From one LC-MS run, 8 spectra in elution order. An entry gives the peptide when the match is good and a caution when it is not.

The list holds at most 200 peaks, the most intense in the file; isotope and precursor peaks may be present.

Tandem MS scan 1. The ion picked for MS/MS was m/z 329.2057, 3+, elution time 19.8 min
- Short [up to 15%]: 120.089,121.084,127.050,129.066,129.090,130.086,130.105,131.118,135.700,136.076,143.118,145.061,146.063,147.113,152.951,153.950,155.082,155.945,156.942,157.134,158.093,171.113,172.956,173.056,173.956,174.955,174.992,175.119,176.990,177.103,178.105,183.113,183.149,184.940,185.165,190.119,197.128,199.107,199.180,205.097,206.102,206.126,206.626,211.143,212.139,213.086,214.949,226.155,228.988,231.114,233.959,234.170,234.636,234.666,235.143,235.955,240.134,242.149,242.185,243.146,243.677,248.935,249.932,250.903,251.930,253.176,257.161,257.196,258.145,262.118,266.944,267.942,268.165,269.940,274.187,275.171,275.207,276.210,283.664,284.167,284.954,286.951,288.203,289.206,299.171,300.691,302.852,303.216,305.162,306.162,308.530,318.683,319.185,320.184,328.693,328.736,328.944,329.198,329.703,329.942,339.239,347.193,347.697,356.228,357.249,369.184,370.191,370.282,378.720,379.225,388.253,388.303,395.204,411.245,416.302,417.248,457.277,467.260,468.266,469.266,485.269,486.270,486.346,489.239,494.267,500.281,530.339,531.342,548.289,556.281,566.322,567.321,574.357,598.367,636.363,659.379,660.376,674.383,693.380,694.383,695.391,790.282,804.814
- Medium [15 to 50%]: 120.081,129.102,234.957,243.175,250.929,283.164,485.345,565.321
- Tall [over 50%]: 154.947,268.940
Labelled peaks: y1-18 (129.10) | y1-17 (130.09) | y1-18 M+1 (130.11) | y1 (147.11) | b2 (242.19) | y2-18 (257.16) | y2-17 (258.15) | y2 (275.17) | b3 (356.23) | y3 (388.25) | b7-18^2 (411.25) | a4 (457.28) | b4-18 (467.26) | b4 (485.27) | b4 M+1 (486.27)
First choice: K[Methyl]VNELIQK
Probability: 0.40
Runners-up: none of these - 0.60

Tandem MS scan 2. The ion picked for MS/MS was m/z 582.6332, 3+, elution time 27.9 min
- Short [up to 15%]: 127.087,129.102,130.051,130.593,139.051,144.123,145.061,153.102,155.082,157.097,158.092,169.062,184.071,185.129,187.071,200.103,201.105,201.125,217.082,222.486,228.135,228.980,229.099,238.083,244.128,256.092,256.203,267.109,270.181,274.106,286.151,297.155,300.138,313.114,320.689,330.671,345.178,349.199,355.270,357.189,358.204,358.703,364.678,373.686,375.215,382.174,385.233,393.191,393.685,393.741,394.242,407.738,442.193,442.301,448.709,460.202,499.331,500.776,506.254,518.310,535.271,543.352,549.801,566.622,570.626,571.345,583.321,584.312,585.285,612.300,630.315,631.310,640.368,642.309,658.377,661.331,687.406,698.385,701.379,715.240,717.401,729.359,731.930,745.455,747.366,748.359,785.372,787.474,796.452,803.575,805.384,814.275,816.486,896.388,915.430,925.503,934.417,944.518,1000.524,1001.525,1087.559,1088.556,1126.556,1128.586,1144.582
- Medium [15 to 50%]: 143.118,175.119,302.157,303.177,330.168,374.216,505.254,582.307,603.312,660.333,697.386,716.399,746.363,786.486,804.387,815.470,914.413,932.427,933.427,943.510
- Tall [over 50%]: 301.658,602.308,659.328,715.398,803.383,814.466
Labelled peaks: internal-GP-28 (127.09) | internal-GV-28 (129.10) | internal-SG (145.06) | internal-GP (155.08) | internal-GV (157.10) | y1-17 (158.09) | internal-EG-18 (169.06) | y1 (175.12) | internal-EG (187.07) | internal-AQ (200.10) | internal-PM-28 (201.11) | internal-SE (217.08) | internal-PM (229.10) | internal-SGV (244.13) | b2 (256.20) | y2-17 (286.15) | internal-PMA (300.14) | y5^2 (301.66) | y5^2 M+1 (302.16) | y2 (303.18) | b6-18^2 (320.69) | y6^2 (330.17) | y6^2 M+1 (330.67) | b7-18^2 (349.20) | b3 (355.27) | y3-17 (357.19) | b7^2 (358.20) | b7^2 M+1 (358.70) | y7-18^2 (364.68) | y7^2 (373.69) | y3 (374.22) | y8-18^2 (393.19) | y8-17^2 (393.69) | b8^2 (407.74) | b4 (442.30) | y4 (505.25) | y4 M+1 (506.25) | a5 (543.35) | b5 (571.35) | y5-17 (585.29) | y5 (602.31) | y5 M+1 (603.31) | b6-18 (640.37) | y6-17 (642.31) | b6 (658.38) | y6 (659.33) | y6 M+1 (660.33) | y6 M+2 (661.33) | a7 (687.41) | b7-18 (697.39) | b7-18 M+1 (698.39) | b7 (715.40) | b7 M+1 (716.40) | b7 M+2 (717.40) | y7 (746.36) | y7 M+1 (747.37) | y8-18 (785.37) | b8-18 (796.45) | y8 (803.38) | y8 M+1 (804.39) | y8 M+2 (805.38) | b8 (814.47) | b8 M+1 (815.47) | y9-18 (914.41) | b9-18 (925.50) | y9 (932.43) | y9 M+1 (933.43) | b9 (943.51) | b9 M+1 (944.52) | b10 (1000.52) | b10 M+1 (1001.53) | b11 (1087.56) | b11 M+1 (1088.56) | b12 (1144.58)
First choice: IK[Methyl]VSESGVEGSGPMAQR
Probability: 0.80
Runners-up: K[Methyl]IVSESGVEGSGPMAQR - 0.05

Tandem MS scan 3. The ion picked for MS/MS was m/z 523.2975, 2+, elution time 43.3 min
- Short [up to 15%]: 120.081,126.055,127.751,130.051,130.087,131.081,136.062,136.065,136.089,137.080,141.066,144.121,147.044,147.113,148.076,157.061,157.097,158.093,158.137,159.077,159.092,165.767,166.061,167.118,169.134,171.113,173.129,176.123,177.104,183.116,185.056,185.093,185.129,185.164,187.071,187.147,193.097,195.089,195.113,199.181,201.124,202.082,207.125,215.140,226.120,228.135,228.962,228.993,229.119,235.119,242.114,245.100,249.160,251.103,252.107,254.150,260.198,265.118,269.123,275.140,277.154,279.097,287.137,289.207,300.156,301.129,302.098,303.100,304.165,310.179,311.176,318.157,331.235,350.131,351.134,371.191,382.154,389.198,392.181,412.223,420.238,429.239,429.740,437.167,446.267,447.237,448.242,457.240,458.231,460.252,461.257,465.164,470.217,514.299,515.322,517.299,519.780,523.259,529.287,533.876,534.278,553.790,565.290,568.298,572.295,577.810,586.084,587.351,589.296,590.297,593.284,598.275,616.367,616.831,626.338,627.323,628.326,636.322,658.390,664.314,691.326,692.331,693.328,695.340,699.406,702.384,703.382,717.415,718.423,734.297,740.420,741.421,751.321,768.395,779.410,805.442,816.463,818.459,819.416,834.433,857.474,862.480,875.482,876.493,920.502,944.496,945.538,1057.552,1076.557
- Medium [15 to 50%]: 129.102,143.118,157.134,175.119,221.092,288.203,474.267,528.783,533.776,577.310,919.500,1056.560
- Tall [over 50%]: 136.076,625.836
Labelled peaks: no assignments
First choice: no confident match

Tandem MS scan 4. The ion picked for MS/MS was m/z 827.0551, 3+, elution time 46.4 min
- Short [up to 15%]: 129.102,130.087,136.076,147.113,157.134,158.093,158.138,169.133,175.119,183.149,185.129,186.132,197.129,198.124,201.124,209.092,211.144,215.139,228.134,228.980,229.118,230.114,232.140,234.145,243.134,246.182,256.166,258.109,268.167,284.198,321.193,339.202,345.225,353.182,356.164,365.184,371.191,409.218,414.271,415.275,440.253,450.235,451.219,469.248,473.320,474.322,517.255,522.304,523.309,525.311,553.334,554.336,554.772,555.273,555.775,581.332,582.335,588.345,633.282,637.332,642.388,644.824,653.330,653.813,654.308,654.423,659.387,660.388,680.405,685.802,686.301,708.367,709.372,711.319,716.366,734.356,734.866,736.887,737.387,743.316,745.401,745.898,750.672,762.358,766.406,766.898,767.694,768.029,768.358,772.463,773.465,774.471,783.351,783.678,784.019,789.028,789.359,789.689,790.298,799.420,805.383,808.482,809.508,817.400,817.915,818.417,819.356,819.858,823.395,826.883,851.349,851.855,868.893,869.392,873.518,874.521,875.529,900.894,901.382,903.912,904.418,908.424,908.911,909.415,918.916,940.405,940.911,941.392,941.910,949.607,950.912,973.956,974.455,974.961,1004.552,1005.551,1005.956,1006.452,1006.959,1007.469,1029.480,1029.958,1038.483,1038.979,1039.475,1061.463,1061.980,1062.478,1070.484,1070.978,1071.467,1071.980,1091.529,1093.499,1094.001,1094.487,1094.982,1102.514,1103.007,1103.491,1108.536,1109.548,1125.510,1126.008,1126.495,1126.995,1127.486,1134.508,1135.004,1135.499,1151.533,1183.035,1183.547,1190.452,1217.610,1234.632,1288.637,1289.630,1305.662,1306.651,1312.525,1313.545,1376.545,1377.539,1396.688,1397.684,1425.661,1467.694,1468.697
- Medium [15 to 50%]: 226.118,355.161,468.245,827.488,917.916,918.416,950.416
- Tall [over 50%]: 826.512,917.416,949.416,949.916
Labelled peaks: Imm-Y (136.08) | y1-17 (158.09) | y1 (175.12) | a2 (183.15) | b2 (211.14) | b3-18 (321.19) | b3 (339.20) | internal-QEI-18 (353.18) | internal-PQE (355.16) | internal-PQE M+1 (356.16) | internal-QEI (371.19) | y3 (409.22) | a4 (440.25) | b4-18 (450.24) | b4-17 (451.22) | b4 (468.25) | b4 M+1 (469.25) | y4 (522.30) | y4 M+1 (523.31) | a5 (553.33) | a5 M+1 (554.34) | y9^2 (554.77) | y9^2 M+1 (555.27) | y9^2 M+2 (555.78) | b5 (581.33) | b5 M+1 (582.34) | y5 (637.33) | y11^2 (685.80) | y11^2 M+1 (686.30) | y6 (708.37) | y6 M+1 (709.37) | y12-64^2 (711.32) | y12^2 (743.32) | y20^3 (789.03) | y20^3 M+1 (789.36) | y20^3 M+2 (789.69) | y7-18 (805.38) | y14-64^2 (819.36) | y14-64^2 M+1 (819.86) | y7 (823.40) | y14^2 (851.35) | y14^2 M+1 (851.86) | y15-64^2 (868.89) | y15-64^2 M+1 (869.39) | y15^2 (900.89) | y16-64^2 (917.42) | y16-64^2 M+1 (917.92) | y16-64^2 M+2 (918.42) | y16-64^2 M+3 (918.92) | y16-18^2 (940.41) | y16-18^2 M+1 (940.91) | y16^2 (949.42) | y16^2 M+1 (949.92) | y16^2 M+2 (950.42) | y16^2 M+3 (950.91) | y17-64^2 (973.96) | y17-64^2 M+1 (974.46) | y17-64^2 M+2 (974.96) | y17^2 (1005.96) | y17^2 M+1 (1006.45) | y17^2 M+2 (1006.96) | y17^2 M+3 (1007.47) | y18-64^2 (1038.48) | y18-64^2 M+1 (1038.98) | y18-64^2 M+2 (1039.48) | y18-18^2 (1061.46) | b19-18^2 (1061.98) | b19-18^2 M+1 (1062.48) | y18^2 (1070.48) | y18^2 M+1 (1070.98) | b10-17 (1091.53) | y19-64^2 (1102.51) | y19-64^2 M+1 (1103.01) | y19-18^2 (1125.51) | y19-18^2 M+1 (1126.01) | y19^2 (1134.51) | y19^2 M+1 (1135.00) | y19^2 M+2 (1135.50) | y20^2 (1183.04) | y20^2 M+1 (1183.55)
First choice: LPQEIPVSEDM[Oxidation]DERDADIAYR selected as M+1
Probability: 0.99
Runners-up: nothing close
Intensity explained: 58%
Bonds covered: 16 of 20

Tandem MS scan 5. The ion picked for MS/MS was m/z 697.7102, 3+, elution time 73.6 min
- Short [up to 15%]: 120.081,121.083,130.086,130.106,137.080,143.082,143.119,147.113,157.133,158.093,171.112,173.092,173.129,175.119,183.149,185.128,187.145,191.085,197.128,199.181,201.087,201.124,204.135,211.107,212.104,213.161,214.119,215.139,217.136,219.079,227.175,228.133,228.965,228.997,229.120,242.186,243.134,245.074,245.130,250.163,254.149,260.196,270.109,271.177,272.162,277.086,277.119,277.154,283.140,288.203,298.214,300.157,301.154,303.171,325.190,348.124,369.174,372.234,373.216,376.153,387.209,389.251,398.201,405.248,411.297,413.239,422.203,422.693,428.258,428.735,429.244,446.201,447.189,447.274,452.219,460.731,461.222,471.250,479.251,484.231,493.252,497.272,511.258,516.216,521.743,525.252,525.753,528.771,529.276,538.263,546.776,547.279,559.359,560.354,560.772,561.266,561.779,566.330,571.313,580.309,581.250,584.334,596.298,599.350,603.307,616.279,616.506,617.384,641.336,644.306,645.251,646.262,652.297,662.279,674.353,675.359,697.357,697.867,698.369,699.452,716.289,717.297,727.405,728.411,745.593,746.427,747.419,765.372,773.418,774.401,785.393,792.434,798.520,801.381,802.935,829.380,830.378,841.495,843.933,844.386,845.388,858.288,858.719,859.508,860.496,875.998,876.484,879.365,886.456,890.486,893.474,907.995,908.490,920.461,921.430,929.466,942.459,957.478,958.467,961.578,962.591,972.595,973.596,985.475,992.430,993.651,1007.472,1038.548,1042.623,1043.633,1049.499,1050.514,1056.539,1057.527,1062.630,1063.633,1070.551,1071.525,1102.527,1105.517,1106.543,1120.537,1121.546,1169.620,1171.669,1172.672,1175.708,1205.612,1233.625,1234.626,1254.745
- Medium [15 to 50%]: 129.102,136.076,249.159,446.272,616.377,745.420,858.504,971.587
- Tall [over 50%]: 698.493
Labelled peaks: no assignments
First choice: no confident match

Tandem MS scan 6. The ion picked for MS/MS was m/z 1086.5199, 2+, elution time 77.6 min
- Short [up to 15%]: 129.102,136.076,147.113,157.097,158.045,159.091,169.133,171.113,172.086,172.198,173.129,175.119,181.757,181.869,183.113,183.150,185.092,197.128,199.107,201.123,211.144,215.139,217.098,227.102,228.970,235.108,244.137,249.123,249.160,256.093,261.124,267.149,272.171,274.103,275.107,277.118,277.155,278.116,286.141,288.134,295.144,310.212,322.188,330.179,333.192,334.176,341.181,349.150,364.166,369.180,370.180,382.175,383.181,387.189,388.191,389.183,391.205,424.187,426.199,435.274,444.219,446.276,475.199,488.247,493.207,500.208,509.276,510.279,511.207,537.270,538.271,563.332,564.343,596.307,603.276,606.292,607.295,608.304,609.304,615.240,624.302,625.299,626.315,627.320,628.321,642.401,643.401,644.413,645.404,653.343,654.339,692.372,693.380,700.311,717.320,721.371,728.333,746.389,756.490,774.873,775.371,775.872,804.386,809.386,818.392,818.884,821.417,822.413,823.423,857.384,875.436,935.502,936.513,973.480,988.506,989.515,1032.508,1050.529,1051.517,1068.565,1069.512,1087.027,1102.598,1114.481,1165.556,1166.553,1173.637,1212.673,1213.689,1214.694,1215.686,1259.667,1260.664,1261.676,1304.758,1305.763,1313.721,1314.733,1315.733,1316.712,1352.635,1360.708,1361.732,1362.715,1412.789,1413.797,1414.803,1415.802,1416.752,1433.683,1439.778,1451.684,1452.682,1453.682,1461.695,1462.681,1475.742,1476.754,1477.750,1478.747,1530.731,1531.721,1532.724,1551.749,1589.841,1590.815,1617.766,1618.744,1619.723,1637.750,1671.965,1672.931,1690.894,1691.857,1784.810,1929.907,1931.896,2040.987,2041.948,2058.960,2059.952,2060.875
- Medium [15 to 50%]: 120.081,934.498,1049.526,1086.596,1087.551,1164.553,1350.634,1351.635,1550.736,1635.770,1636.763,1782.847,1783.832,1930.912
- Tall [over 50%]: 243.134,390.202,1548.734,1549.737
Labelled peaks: Imm-F (120.08) | internal-SP-28 (157.10) | Imm-W (159.09) | internal-PT-28 (171.11) | y1 (175.12) | internal-SP (185.09) | internal-PT (199.11) | a2 (215.14) | internal-FS-18 (217.10) | internal-FS (235.11) | b2 (243.13) | b2 M+1 (244.14) | internal-FF-28 (267.15) | internal-SPT (286.14) | internal-TW (288.13) | internal-FF (295.14) | y2 (322.19) | internal-FFS-18 (364.17) | internal-FFS (382.18) | internal-FFS M+1 (383.18) | b3 (390.20) | b3 M+1 (391.21) | y3 (435.27) | a4 (509.28) | a4 M+1 (510.28) | b4 (537.27) | b4 M+1 (538.27) | y4 (563.33) | a5 (596.31) | b5-18 (606.29) | b5-18 M+1 (607.30) | internal-PTWDD (615.24) | b5 (624.30) | y5 (692.37) | y5 M+1 (693.38) | y12^2 (774.87) | y12^2 M+1 (775.37) | y12^2 M+2 (775.87) | b7-18 (804.39) | y13-18^2 (809.39) | y13^2 (818.39) | y6 (821.42) | y6 M+1 (822.41) | y6 M+2 (823.42) | y7 (934.50) | y7 M+1 (935.50) | y7 M+2 (936.51) | y8-17 (1032.51) | y8 (1049.53) | y8 M+1 (1050.53) | y9 (1164.55) | y9 M+1 (1165.56) | y9 M+2 (1166.55) | y10 (1350.63) | y10 M+1 (1351.64) | y10 M+2 (1352.64) | y11-18 (1433.68) | y11 (1451.68) | y11 M+1 (1452.68) | y11 M+2 (1453.68) | y12-18 (1530.73) | y12-17 (1531.72) | y12-17 M+1 (1532.72) | y12 (1548.73) | y12 M+1 (1549.74) | y12 M+2 (1550.74) | y12 M+3 (1551.75) | y13-18 (1617.77) | y13-17 (1618.74) | y13 (1635.77) | y13 M+1 (1636.76) | y14 (1782.85) | y15 (1929.91) | y15 M+1 (1930.91)
First choice: VE[Methyl]FFSPTWDDIEEQIFR
Probability: 0.85
Runners-up: none of these - 0.15
Intensity explained: 70%
Bonds covered: 15 of 16

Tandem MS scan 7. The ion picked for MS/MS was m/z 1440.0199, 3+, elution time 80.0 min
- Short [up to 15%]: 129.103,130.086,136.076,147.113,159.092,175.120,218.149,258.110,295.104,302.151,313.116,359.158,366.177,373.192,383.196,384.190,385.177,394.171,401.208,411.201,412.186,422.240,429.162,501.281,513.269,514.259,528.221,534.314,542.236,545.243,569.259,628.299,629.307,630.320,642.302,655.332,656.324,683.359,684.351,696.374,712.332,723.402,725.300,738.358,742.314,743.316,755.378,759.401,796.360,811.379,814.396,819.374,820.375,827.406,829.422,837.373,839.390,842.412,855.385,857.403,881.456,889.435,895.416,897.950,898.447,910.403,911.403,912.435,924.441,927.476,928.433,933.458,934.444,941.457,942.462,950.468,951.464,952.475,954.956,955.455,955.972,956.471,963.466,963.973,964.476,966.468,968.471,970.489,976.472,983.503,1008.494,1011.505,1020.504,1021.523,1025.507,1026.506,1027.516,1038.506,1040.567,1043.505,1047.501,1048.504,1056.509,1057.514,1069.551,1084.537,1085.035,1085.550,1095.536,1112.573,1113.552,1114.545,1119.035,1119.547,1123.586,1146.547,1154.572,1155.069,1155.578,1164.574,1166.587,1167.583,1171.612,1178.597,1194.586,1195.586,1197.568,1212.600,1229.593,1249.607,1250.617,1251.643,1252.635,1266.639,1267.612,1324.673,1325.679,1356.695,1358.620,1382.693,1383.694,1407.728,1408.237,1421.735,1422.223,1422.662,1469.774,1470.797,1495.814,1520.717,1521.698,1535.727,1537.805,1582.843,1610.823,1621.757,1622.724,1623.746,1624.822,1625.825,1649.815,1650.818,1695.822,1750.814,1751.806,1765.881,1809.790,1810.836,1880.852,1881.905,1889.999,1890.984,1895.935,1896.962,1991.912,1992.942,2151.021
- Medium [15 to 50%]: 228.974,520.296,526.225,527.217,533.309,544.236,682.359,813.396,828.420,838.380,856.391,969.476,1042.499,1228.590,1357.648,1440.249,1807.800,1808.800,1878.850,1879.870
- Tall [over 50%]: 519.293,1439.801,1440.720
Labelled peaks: y1-18 (129.10) | y1-17 (130.09) | Imm-Y (136.08) | y1 (147.11) | Imm-W (159.09) | y2 (218.15) | internal-EQ (258.11) | internal-PGF (302.15) | b4-17 (313.12) | internal-GSVD (359.16) | internal-QML (373.19) | internal-VDPA (383.20) | internal-GTIE (401.21) | b5-18 (411.20) | b5-17 (412.19) | y4 (422.24) | internal-PATDK (513.27) | y5 (519.29) | y5 M+1 (520.30) | b6-18 (526.23) | b6-17 (527.22) | b6-17 M+1 (528.22) | b6 (544.24) | b6 M+1 (545.24) | y6 (682.36) | y6 M+1 (683.36) | b8 (712.33) | b9-17 (796.36) | y13^2 (811.38) | y7 (813.40) | y7 M+1 (814.40) | b18-17^2 (889.44) | y15-18^2 (895.42) | b18^2 (897.95) | b18^2 M+1 (898.45) | b10-18 (910.40) | b10-18 M+1 (911.40) | y8-17 (924.44) | y8 (941.46) | y8 M+1 (942.46) | b19-17^2 (954.96) | b19-17^2 M+1 (955.46) | b19^2 (963.47) | b19^2 M+1 (963.97) | b19^2 M+2 (964.48) | b20-17^2 (1011.51) | b11-18 (1038.51) | y9 (1042.50) | y9 M+1 (1043.51) | b11 (1056.51) | b11 M+1 (1057.51) | b21^2 (1084.54) | b21^2 M+1 (1085.04) | b22-18^2 (1119.04) | b22-17^2 (1119.55) | b23-18^2 (1154.57) | b23-18^2 M+1 (1155.07) | b23-18^2 M+2 (1155.58) | y10 (1228.59) | y10 M+1 (1229.59) | b13-17 (1249.61) | b13-17 M+1 (1250.62) | b13 (1266.64) | y11 (1357.65) | y12 (1520.72) | b16 (1537.81) | y13 (1621.76) | b17-17 (1649.82) | b17-17 M+1 (1650.82) | y14 (1750.81) | y14 M+1 (1751.81) | y15 (1807.80) | y15 M+1 (1808.80) | y15 M+2 (1809.79) | y16 (1878.85) | y17 (1991.91) | b21-17 (2151.02)
First choice: QGGSVDPATDKPIGTIEQMLESAIAGETYEWTQMYPGFAK selected as M+1
Probability: 0.99
Runners-up: nothing close
Intensity explained: 45%
Bonds covered: 24 of 39

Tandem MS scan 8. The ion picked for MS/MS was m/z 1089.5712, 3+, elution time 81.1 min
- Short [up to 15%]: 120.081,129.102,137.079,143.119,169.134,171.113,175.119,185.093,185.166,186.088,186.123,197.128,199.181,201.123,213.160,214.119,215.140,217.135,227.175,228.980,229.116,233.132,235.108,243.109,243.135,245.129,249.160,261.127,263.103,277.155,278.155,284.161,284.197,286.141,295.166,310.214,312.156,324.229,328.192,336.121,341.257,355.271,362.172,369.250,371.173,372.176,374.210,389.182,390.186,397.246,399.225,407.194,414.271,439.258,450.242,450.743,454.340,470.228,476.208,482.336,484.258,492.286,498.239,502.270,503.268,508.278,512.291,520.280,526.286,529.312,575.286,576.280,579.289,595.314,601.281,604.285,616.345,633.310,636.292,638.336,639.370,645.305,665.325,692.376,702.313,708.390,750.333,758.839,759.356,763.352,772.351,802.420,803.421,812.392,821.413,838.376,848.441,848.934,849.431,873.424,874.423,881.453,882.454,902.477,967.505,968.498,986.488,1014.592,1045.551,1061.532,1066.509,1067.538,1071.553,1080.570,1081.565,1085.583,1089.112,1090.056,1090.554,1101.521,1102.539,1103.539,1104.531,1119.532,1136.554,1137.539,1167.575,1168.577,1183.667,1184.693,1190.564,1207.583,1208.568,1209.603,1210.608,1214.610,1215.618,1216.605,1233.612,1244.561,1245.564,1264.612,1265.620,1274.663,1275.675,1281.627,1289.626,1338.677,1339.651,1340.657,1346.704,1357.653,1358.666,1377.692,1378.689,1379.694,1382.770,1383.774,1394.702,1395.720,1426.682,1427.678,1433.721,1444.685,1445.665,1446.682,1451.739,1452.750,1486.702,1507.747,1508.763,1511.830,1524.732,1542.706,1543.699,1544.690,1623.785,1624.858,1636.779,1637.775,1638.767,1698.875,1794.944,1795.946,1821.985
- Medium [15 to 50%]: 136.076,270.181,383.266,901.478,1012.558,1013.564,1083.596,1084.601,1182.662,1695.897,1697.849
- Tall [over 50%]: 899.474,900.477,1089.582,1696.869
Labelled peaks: Imm-F (120.08) | Imm-Y (136.08) | Imm-Y M+1 (137.08) | y1 (175.12) | internal-SPV (284.16) | internal-LVA (284.20) | internal-PVL (310.21) | internal-PWS (371.17) | internal-PWS M+1 (372.18) | b4-18 (389.18) | b4-18 M+1 (390.19) | internal-VLSP (397.25) | b4 (407.19) | internal-PVLE (439.26) | y8^2 (450.24) | y8^2 M+1 (450.74) | internal-LPWS (484.26) | a5 (492.29) | b5-18 (502.27) | b5 (520.28) | internal-PVLES (526.29) | y5 (529.31) | y6 (616.35) | y12-18^2 (639.37) | b6-18 (665.33) | y7 (802.42) | y7 M+1 (803.42) | b7 (812.39) | y8-17 (882.45) | y8 (899.47) | y8 M+1 (900.48) | y8 M+2 (901.48) | y8 M+3 (902.48) | y9 (1012.56) | y9 M+1 (1013.56) | y10 (1083.60) | y10 M+1 (1084.60) | y11 (1182.66) | y11 M+1 (1183.67) | b11 (1244.56) | b11 M+1 (1245.56) | y13 (1382.77) | y13 M+1 (1383.77) | y14 (1511.83)
First choice: GFTTIYESDMVLSPVLESLVALPWSPSVAR selected as M+2
Probability: 0.90
Runners-up: nothing close
Intensity explained: 37%
Bonds covered: 14 of 29

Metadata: The sample: organism: Metallosphaera javensis and Candidatus Micrarchaeota ARM-1; material: whole cells; treatment: co-culture with symbiont ARM-1. Digestion protease: trypsin. Instrument used: Orbitrap Exploris 480. Fragmentation used: HCD.